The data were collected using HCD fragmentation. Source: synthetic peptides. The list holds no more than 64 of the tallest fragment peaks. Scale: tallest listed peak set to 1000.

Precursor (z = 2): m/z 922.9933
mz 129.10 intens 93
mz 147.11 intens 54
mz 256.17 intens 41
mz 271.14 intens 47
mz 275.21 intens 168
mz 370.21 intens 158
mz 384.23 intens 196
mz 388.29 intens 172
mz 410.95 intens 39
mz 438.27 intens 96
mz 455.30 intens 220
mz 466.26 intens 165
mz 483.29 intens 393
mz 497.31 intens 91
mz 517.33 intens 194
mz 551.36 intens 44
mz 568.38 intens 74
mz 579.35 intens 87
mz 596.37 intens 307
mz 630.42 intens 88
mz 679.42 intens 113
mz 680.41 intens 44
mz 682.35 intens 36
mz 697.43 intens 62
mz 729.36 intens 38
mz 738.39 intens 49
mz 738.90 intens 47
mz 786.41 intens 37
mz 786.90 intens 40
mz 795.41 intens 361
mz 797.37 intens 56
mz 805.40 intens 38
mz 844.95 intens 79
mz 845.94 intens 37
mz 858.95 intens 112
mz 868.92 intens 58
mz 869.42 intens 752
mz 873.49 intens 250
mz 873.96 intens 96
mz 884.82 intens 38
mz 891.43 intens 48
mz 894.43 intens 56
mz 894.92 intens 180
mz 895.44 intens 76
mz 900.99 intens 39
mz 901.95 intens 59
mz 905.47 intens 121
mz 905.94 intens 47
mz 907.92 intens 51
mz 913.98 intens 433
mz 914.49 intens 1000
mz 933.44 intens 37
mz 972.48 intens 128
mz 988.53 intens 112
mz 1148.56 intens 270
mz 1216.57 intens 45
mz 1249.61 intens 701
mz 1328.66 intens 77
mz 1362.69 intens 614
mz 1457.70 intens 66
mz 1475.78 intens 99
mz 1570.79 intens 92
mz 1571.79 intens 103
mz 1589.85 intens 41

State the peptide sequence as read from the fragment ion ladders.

The uncharged mass of the precursor at m/z 922.9933 (2+) is 1843.972 Da.

y ladder from the C-terminus, baseline water + proton = 19.018:
y1 147.11: +128.09 = K
y2 275.21: +128.10 = K
y3 388.29: +113.08 = L/I
y4 517.33: +129.04 = E
y5 630.42: +113.09 = L/I
y7 873.49: +243.07 = possibly D + Q, or E + N (order not shown)
y8 988.53: +115.04 = D
y9 1148.56: +160.03 = C(+57.02)
y10 1249.61: +101.05 = T
y11 1362.69: +113.08 = L/I
y12 1475.78: +113.09 = L/I
How far from the last y ion to MH+? 369.20 = a stretch of undetermined residues

b ladder (N-terminus first), start = proton (1.007):
b 256.17: +255.16 = possibly R + V (order not shown)
b 370.21: +114.04 = N
b 483.29: +113.08 = L/I
b 596.37: +113.08 = L/I
b 697.43: +101.06 = T
b 972.48: +275.05 = possibly C(+57.02) + D (order not shown)
b 1328.66: +356.18 = a stretch of undetermined residues
b 1457.70: +129.04 = E
b 1570.79: +113.09 = L/I
Delta (MH+ - H2O - last b): 256.18 = tentatively K + K

Result: (255.16 Da)NLLTC[Carbamidomethyl]D(243.07 Da)LELKK, incomplete where a mass is shown. Each L may be isoleucine.

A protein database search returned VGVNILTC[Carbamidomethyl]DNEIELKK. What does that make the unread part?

VGV weighs 255.158, for the gap of 255.16.
NE weighs 243.086, for the gap of 243.07.
Peptide mass: 1843.971 Da (calculated).

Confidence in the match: very strong, 99%
Fragment ions:
* 914.49 = prec-17^2
* 1249.61 = y10
* 1362.69 = y11
* 913.98 = prec-18^2
* 483.29 = b5
* 795.41 = y13^2
* 596.37 = b6
* 1148.56 = y9
* 873.49 = y7
* 455.30 = a5
* 384.23 = internal GVNI
* 517.33 = y4
* 388.29 = y3
* 275.21 = y2
* 466.26 = b5-17
* 370.21 = b4
* 972.48 = b9
* 679.42 = b7-18
* 988.53 = y8
* 1571.79 = b14 M+1
* 1475.78 = y12
* 129.10 = a2
* 1570.79 = b14
* 630.42 = y5
* 579.35 = b6-17
* 844.95 = y14^2
* 1328.66 = b12
* 568.38 = a6
* 1457.70 = b13
* 697.43 = b7
* 147.11 = y1
* 738.39 = y12^2
* 271.14 = internal GVN
* 256.17 = b3
* 786.90 = y13-17^2
* 786.41 = y13-18^2